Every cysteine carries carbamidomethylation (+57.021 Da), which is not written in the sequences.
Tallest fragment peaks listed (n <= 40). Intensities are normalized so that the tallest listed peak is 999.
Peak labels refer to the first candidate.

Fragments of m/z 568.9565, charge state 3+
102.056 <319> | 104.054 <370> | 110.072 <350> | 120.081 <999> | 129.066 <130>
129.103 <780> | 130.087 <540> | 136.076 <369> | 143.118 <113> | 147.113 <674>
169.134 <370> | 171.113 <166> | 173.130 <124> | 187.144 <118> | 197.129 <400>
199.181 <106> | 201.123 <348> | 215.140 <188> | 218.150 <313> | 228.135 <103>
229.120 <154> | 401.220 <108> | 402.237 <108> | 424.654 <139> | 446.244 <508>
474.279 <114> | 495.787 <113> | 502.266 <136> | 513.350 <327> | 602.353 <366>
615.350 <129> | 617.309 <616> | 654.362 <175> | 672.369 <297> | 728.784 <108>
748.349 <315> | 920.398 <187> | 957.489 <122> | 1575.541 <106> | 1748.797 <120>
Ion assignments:
147.113  y1+
218.150  y2+
446.244  y4+
617.309  y6+
748.349  y7+
920.398  y9+
502.266  b5+
615.350  b6+
672.369  b7+
129.103  y1-H2O+
130.087  y1-NH3+
201.123  y2-NH3+
654.362  b7-H2O+
171.113  a2+
169.134  int. PV-CO
197.129  int. PV
228.135  int. GLG
401.220  int. PVGF
104.054  immonium M
120.081  immonium F
Call: TPVGFIGLGN[+0.9840]MGNPMAK (confident, 99%)
Elemental formula: C75H121N19O22S2
Calculated monoisotopic mass: 1703.8375 Da
Precursor mass error: +6.0 ppm
Explained intensity: 68%
Backbone bonds with an ion: 9 of 16
From protein: 3-hydroxyisobutyrate dehydrogenase, mitochondrial (HIBADH, P31937)
Residues: 40-56
Order taken from the database: T1-F5, G9-N10, G12-N13, P14-M15

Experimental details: Sample from Homo sapiens. Experimental condition: method: Q Exactive, LC-MS/MS. Protein digestion was performed with trypsin. MS2 fragmentation method: HCD.